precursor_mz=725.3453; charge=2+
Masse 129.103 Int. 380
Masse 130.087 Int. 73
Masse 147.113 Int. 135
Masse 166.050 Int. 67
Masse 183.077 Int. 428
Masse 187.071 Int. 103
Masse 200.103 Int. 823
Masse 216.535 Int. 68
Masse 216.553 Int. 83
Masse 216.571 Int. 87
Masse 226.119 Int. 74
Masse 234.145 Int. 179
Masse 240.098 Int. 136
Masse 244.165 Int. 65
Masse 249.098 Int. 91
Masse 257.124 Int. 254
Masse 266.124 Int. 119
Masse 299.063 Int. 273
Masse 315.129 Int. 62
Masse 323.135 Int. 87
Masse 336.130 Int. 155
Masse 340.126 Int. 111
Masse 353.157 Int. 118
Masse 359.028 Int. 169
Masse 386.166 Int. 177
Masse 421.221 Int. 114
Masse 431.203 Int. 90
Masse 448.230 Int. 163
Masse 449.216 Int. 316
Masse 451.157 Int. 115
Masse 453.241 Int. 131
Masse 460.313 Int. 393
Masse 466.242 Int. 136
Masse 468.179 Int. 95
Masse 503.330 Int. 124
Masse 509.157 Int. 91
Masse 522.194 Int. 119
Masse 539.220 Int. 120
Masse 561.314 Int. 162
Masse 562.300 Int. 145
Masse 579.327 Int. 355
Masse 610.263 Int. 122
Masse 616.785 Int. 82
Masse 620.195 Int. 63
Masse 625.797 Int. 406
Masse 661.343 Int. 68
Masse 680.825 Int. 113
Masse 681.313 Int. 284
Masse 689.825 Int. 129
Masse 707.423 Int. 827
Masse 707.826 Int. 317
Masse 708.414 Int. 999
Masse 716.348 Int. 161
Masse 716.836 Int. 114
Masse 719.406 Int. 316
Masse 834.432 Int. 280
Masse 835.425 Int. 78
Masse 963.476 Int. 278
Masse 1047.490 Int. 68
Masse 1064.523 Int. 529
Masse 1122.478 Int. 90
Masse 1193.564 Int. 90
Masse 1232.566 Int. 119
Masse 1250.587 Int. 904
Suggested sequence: AQGETEDSERLSK
Est. probability: 0.99
PTMs: none
Precursor mass error: +1.2 ppm
Backbone bonds with an ion: 10 of 12
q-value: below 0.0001
Source protein: Mediator of RNA polymerase II transcription subunit 1 (Med1, Q925J9)
Location: 3-15
Residues whose order the peaks leave open: S8-E9, R10-L11
Interpreted peaks: 147.113 is y1, 234.145 is y2, 503.330 is y4, 719.406 is y6, 834.432 is y7, 963.476 is y8, 1064.523 is y9, 1193.564 is y10, 1250.587 is y11, 625.797 is y11²⁺, 689.825 is y12²⁺, 200.103 is b2, 257.124 is b3, 386.166 is b4, 129.103 is y1-H2O, 130.087 is y1-NH3, 1047.490 is y9-NH3, 1232.566 is y11-H2O, 680.825 is y12-H2O²⁺, 681.313 is y12-NH3²⁺, 183.077 is b2-NH3, 240.098 is b3-NH3, 716.836 is p-NH3²⁺, 187.071 is internal-GE, 315.129 is internal-QGE

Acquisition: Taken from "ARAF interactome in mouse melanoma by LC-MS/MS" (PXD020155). The sample was obtained from Mus musculus. Conditions of this sample: strain: NRAS-mutated mouse melanoma cells; material: cultured melanoma cells; medium: HAM F-12 with 10% fetal bovine serum; extract: anti-ARAF immunoprecipitation, on-bead tryptic digest. Protein digestion was performed with trypsin. Precursors were fragmented using HCD; instrument: Q Exactive HF-X.